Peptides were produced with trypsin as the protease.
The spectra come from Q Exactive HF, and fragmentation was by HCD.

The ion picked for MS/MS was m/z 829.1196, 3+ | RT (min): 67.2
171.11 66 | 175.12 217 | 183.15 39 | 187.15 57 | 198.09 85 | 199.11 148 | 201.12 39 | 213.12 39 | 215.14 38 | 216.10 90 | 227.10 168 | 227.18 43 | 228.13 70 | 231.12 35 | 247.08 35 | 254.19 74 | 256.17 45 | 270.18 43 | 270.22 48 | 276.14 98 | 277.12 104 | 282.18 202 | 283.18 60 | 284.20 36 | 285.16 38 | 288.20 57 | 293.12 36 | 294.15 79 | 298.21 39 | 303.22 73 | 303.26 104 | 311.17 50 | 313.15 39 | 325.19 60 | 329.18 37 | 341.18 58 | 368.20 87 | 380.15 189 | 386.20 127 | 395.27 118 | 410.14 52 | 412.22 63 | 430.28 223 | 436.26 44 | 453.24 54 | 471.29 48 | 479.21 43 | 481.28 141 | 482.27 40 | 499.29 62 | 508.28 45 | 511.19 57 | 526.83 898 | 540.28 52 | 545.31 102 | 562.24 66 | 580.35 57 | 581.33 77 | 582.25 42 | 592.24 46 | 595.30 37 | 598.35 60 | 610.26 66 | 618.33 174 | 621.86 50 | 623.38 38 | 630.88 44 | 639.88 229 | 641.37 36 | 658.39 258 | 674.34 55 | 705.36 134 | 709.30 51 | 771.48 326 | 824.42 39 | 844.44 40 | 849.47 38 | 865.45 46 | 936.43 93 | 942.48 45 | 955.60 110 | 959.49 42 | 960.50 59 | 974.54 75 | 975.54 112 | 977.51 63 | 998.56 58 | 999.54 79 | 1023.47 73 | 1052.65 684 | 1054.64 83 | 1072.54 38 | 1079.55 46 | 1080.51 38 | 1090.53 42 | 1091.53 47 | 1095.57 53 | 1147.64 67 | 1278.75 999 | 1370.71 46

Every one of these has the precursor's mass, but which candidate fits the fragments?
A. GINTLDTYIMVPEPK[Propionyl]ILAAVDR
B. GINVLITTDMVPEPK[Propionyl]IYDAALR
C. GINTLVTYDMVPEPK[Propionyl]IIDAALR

C

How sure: good, 90%
Annotation: {"171.11": "b2", "175.12": "y1", "187.15": "int(TL-CO)", "198.09": "int(NT-H2O)", "199.11": "int(PE-CO)", "201.12": "int(VT)", "215.14": "int(TL)", "216.10": "int(NT)", "227.10": "int(PE)", "227.18": "int(II)", "228.13": "int(IN)", "231.12": "int(MV)", "247.08": "int(DM)", "254.19": "int(PK[Propionyl]-CO)", "256.17": "int(AAL)", "270.22": "int(K[Propionyl]I-CO)", "282.18": "int(PK[Propionyl])", "285.16": "b3", "288.20": "y2", "298.21": "int(K[Propionyl]I)", "311.17": "int(INT-H2O)", "329.18": "int(INT)", "368.20": "b4-H2O", "380.15": "int(TYD)", "386.20": "b4", "395.27": "int(PK[Propionyl]I)", "410.14": "int(YDM)", "430.28": "y4", "471.29": "a5", "481.28": "b5-H2O", "499.29": "b5", "508.28": "int(PEPK[Propionyl])", "511.19": "int(TYDM)", "526.83": "y9 2+", "545.31": "y5", "580.35": "b6-H2O", "581.33": "b6-NH3", "598.35": "b6", "623.38": "int(PK[Propionyl]IID)", "639.88": "y11 2+", "641.37": "y6-NH3", "658.39": "y6", "771.48": "y7", "955.60": "y8", "959.49": "b9-H2O", "977.51": "b9", "1052.65": "y9", "1090.53": "b10-H2O", "1091.53": "b10-H2O M+1", "1278.75": "y11"}